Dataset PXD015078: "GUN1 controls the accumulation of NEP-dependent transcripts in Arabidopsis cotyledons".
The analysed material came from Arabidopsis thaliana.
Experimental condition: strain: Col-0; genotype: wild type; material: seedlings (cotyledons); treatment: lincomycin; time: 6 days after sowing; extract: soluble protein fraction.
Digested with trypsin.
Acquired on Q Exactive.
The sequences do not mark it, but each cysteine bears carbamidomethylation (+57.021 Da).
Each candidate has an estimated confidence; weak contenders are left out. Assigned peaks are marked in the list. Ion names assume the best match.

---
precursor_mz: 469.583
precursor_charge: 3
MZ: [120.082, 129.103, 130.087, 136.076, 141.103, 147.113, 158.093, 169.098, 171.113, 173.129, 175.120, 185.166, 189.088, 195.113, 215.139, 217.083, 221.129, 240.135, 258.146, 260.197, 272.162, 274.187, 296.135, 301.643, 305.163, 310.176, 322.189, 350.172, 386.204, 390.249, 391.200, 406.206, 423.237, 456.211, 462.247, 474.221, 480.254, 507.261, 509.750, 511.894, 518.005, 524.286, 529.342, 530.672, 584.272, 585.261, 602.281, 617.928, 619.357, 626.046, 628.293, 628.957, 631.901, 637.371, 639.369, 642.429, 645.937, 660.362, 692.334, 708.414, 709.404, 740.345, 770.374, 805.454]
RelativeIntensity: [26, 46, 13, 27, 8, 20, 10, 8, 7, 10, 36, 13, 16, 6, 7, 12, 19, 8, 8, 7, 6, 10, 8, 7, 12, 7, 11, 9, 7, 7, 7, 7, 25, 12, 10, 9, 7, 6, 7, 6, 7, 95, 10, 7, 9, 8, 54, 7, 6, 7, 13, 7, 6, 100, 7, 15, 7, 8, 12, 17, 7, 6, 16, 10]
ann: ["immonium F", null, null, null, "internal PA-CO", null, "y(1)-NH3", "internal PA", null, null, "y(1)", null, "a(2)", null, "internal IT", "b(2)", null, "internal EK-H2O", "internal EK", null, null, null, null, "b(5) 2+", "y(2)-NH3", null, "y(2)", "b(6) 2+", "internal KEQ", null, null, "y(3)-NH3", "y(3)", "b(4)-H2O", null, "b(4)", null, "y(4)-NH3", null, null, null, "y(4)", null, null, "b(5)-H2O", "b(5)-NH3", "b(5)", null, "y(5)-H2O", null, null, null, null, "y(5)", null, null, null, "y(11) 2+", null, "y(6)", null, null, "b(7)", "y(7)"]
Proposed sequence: SEKEQPAITTFR (99%)
Mods: none | Formula: C61H99N17O21 | Share of listed intensity explained: 61% | Bonds covered: 10 of 11 | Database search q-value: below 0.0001 | Order taken from the database: K3-E4